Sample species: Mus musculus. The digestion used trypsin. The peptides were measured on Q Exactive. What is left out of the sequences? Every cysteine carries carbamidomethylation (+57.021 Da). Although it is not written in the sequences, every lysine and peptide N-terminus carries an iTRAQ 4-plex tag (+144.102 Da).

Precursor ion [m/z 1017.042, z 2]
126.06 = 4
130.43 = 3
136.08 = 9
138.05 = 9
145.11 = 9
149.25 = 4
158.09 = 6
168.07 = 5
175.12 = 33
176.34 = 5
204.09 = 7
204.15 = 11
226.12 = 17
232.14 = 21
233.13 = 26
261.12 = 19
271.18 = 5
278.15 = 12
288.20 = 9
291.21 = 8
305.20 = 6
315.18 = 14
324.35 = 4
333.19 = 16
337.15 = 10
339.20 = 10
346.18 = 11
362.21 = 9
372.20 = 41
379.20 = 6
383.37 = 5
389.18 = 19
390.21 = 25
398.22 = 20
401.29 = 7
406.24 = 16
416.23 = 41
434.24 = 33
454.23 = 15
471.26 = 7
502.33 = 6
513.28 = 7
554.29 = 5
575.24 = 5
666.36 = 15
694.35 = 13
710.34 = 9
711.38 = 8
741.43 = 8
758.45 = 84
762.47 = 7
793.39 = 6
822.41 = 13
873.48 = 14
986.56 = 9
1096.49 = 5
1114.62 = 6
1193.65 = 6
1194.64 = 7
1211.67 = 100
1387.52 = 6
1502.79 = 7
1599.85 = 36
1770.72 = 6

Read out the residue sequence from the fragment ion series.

Neutral precursor mass: 2032.069 Da, from m/z 1017.042 at charge 2+.

The y series is read from the C-terminus and starts from water plus a proton (19.018):
y1 175.12: +156.10 = R
y2 288.20: +113.08 = L/I
y3 401.29: +113.09 = L/I
y4 502.33: +101.04 = T
y6 758.45: +256.12 = a mass that would fit Q + Q
y7 873.48: +115.03 = D
y8 986.56: +113.08 = L/I
y9 1114.62: +128.06 = Q
y10 1211.67: +97.05 = P
y12 1502.79: +291.12 = a mass that would fit Q + Y
y13 1599.85: +97.06 = P
Taking the last y ion from MH+ leaves 433.23 = unidentified residues

The b-ion series, read from the N-terminus, with a start of 1.007 (one proton):
b1 232.14: +231.13 = S with the terminal +144.10
b2 333.19: +101.05 = T
b3 434.24: +101.05 = T
b5 694.35: +260.11 = a mass that would fit L/I + M(+15.99), or P + Y
b6 822.41: +128.06 = Q

Across the two ladders, b 694.35 to the complement of y 1502.79: 163.06 = Y

Sequence with mass gaps: STTPYQPQLD[gap 256.12]TLLR. Read L as L or I.

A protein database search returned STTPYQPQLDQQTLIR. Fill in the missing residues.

256.12 Da is QQ, whose residues add up to 256.117.
Total: 2032.071 Da calculated, 2032.069 Da from the precursor.

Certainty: near certain, 99%
Fragment annotation: 175.12: y1+, 288.20: y2+, 401.29: y3+, 502.33: y4+, 758.45: y6+, 873.48: y7+, 986.56: y8+, 1114.62: y9+, 1211.67: y10+, 1502.79: y12+, 1599.85: y13+, 232.14: b1+, 333.19: b2+, 434.24: b3+, 694.35: b5+, 822.41: b6+, 158.09: y1-NH3+, 271.18: y2-NH3+, 741.43: y6-NH3+, 1194.64: y10-NH3+, 315.18: b2-H2O+, 416.23: b3-H2O+, 513.28: b4-H2O+, 204.15: a1+, 305.20: a2+, 406.24: a3+, 666.36: a5+, 226.12: int(QP), 233.13: int(PY-CO), 261.12: int(PY), 339.20: int(PQL), 389.18: int(PYQ), 454.23: int(PQLD), 471.26: int(QQTL), 710.34: int(PQLDQQ), 136.08: imm(Y), 145.11: tag ion